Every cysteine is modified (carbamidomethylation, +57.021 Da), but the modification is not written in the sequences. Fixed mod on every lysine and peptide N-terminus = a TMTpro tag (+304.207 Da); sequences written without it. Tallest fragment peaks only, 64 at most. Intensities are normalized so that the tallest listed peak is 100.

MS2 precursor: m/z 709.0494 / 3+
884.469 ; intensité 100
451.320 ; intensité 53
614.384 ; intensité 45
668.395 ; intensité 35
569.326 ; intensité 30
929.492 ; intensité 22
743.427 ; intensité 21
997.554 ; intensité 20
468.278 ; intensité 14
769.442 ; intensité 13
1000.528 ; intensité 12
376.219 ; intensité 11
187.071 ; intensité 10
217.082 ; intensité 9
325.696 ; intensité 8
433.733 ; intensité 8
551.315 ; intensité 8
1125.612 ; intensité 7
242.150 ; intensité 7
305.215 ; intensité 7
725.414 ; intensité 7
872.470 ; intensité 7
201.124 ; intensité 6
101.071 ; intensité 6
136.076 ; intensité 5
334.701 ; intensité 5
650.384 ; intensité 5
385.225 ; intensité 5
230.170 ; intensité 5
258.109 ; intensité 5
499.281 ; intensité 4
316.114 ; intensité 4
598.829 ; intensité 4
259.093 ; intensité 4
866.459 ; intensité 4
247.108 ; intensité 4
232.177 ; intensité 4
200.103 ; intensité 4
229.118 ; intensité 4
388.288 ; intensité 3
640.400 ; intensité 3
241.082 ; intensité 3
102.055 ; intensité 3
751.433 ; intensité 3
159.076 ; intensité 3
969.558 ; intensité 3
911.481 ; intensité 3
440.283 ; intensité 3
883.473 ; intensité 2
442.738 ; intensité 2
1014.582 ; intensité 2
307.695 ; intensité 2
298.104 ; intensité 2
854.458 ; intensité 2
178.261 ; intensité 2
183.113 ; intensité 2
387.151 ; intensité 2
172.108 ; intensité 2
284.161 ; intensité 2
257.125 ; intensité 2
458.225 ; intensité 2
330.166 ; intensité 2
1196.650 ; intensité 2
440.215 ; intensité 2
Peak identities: 451.320: y1 +K | 614.384: y2 +Y | 307.695: y2 2+ | 743.427: y3 +E | 872.470: y4 +E | 929.492: y5 +G | 1000.528: y6 +A | 468.278: b1 +Y | 569.326: b2 +T | 668.395: b3 +V | 769.442: b4 +T | 884.469: b5 +D | 997.554: b6 +L | 1125.612: b7 +Q | 1196.650: b8 +A | 725.414: y3-H2O | 854.458: y4-H2O | 911.481: y5-H2O | 551.315: b2-H2O | 650.384: b3-H2O | 751.433: b4-H2O | 866.459: b5-H2O | 440.283: a1 | 640.400: a3 | 969.558: a6 | 159.076: internal-GE-CO | 172.108: internal-QA-CO | 183.113: internal-TV-H2O | 187.071: internal-GE | 200.103: internal-QA | 201.124: internal-TV | 217.082: internal-TD | 229.118: internal-DL | 241.082: internal-EE-H2O | 242.150: internal-LQ | 257.125: internal-QAG | 258.109: internal-AGE | 259.093: internal-EE | 298.104: internal-GEE-H2O | 316.114: internal-GEE | 330.166: internal-TDL | 387.151: internal-AGEE | 458.225: internal-TDLQ | 101.071: imm. Q | 102.055: imm. E | 136.076: imm. Y | 305.215: intact tag
Match: YTVTDLQAGEEYK (prob. 0.99)
Modifications: only the fixed ones | Calculated mass: 2124.1236 Da | Intensity explained: 87% | Protein match: Titin (Ttn, A2ASS6) | Species: Mus musculus | Neutral mass: 2124.126 Da

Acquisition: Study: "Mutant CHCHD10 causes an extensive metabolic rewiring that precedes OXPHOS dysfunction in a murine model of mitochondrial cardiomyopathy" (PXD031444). The sample is from Mus musculus. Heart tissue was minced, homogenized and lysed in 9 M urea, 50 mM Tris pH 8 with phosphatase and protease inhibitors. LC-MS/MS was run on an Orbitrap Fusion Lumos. Sample conditions: material: heart. Enzyme used for proteolysis: trypsin. Spectra from Orbitrap Fusion Lumos, fragmentation method HCD.